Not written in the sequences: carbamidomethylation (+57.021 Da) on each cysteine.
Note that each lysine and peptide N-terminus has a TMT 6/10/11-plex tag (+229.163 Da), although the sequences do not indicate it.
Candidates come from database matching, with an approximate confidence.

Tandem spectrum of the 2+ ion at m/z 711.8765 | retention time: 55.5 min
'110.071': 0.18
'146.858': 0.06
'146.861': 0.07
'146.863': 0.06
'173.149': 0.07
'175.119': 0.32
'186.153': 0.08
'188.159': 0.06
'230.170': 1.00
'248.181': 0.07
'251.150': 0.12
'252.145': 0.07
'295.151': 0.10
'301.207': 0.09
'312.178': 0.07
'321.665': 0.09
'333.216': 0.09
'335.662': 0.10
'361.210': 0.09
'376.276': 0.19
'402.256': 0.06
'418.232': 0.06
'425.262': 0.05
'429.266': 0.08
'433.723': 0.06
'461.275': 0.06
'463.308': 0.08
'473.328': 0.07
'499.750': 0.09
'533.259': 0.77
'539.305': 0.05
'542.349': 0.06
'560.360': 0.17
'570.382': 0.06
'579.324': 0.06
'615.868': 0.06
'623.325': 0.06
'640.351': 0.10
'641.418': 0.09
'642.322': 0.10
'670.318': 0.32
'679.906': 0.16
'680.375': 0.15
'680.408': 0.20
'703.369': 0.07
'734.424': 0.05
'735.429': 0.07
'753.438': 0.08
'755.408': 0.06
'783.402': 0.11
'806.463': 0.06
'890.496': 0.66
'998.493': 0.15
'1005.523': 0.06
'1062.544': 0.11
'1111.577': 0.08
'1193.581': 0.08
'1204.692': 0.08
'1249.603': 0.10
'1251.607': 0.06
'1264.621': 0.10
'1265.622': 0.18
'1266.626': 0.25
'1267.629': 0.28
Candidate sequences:
#1 MGDHLTNLHR, probability 0.99
Modifications: only the fixed ones | Chemical formula: C57[13C]4H100N19[15N]O17S | Calculated mass: 1421.7401 Da | Precursor error: -1.1 ppm | Intensity explained: 58% | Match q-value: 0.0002 | Measured neutral mass: 1421.738 Da
Peak assignments: 110.071 H immonium | 175.119 y(1) | 230.170 whole tag | 251.150 int. HL | 295.151 y(2)-NH3 | 312.178 y(2) | 333.216 a(1) | 361.210 b(1) | 418.232 b(2) | 425.262 y(3) | 433.723 b(6)-H2O^2 | 499.750 b(7)^2 | 533.259 b(3) | 539.305 y(4) | 623.325 y(5)-NH3 | 640.351 y(5) | 642.322 a(4) | 670.318 b(4) | 703.369 parent-NH3^2 | 735.429 y(6)-H2O | 753.438 y(6) | 755.408 a(5) | 783.402 b(5) | 890.496 y(7) | 998.493 b(7) | 1005.523 y(8) | 1062.544 y(9) | 1111.577 b(8)

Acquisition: Species in the dataset: Homo sapiens and Bos taurus. Conditions of this sample: strain: MM.1S; material: cells. Digestion: trypsin. Acquisition details: instrument Orbitrap Fusion Lumos, fragmentation HCD.